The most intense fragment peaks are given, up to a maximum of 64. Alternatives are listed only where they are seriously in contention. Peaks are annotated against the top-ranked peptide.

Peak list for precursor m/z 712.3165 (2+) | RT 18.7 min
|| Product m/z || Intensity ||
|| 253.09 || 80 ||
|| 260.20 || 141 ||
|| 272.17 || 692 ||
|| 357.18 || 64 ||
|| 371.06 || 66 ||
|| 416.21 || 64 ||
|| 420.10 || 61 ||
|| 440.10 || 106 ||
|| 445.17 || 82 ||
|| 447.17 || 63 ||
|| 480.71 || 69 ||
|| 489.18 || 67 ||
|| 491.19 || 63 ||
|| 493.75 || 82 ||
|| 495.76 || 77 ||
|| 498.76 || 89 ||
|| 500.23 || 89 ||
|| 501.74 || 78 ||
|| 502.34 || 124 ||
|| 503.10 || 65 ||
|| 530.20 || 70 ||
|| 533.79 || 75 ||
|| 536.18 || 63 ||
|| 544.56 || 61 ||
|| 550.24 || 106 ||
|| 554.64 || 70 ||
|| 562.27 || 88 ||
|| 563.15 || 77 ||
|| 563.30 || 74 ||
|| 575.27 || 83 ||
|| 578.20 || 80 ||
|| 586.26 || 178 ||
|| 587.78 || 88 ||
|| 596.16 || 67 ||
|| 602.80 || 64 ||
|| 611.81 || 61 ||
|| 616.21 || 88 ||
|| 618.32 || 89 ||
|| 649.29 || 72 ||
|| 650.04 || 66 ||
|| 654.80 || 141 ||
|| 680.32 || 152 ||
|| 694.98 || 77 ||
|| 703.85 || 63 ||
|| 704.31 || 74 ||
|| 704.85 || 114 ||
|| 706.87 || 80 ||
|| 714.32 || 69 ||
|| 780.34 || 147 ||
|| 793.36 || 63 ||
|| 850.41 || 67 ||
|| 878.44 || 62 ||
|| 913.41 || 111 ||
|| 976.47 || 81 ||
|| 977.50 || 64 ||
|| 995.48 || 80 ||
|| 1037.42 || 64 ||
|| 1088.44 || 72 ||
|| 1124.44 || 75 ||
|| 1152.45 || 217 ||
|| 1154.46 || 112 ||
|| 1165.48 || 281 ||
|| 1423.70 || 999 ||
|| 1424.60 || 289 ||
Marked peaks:
y2	272.17
b11	1152.45
y11 2+	586.26
precursor-CH4SO 2+	680.32
y12 2+	654.80
y4-H2O	500.23
b2	253.09
b5-CH4SO	530.20
y9-NH3 2+	480.71
b10	1037.42
b4	447.17
Peptide candidates: {"DHGHM(+15.99)LAAGMDPR": 0.70, "DHGHMLAAGM(+15.99)DPR": 0.15}
The peaks do not settle the modification site.
Species: Caulobacter vibrioides

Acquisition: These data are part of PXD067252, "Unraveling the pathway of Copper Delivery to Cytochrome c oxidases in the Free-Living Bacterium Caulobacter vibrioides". Taxon: Caulobacter vibrioides NA1000. Experimental condition: strain: NA1000; material: whole cells. The peptides result from digestion with trypsin. MS instrument: timsTOF Pro.